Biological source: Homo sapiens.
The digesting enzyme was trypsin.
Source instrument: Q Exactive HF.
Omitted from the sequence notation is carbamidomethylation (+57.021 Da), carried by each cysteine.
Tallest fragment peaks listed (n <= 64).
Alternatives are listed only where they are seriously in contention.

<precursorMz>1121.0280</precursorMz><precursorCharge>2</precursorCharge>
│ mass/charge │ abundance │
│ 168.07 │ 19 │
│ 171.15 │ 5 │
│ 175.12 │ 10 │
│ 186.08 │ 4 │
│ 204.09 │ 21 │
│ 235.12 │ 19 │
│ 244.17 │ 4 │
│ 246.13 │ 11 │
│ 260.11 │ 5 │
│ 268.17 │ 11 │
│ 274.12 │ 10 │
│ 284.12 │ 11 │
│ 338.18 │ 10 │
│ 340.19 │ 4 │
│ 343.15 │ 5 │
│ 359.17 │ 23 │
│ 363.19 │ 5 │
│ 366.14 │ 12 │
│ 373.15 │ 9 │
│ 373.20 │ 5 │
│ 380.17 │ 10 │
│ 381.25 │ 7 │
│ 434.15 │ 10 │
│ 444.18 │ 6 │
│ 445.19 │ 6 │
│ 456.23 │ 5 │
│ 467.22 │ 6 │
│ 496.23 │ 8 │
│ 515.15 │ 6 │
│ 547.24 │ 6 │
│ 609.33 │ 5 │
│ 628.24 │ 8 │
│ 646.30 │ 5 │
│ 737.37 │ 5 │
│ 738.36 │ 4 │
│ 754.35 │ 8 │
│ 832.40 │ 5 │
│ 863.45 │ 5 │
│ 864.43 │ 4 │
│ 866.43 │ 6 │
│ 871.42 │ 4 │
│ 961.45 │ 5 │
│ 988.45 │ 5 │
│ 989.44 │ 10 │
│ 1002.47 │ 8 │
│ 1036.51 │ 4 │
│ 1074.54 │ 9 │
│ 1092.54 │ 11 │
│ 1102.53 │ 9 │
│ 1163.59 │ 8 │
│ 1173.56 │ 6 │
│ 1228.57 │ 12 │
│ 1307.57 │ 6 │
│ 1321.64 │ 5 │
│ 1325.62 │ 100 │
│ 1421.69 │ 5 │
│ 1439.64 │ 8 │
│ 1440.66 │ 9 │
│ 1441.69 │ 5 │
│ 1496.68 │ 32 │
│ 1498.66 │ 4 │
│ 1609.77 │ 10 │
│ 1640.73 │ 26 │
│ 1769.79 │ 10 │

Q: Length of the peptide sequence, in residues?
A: 18 residues long.

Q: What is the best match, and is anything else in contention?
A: {"VVCICLGNPPETFTWEYR": "99%"}

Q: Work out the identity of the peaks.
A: 1325.62: y10, 1496.68: y12, 359.17: b3, 1228.57: y9, 1092.54: b10-H2O, 1769.79: y14, 338.18: y2, 175.12: y1, 434.15: internal CIC, 1609.77: y13, 1440.66: y11+i, 1002.47: y7, 754.35: y5, 1439.64: y11, 445.19: internal CLGN, 547.24: internal CICL, 467.22: y3, 171.15: a2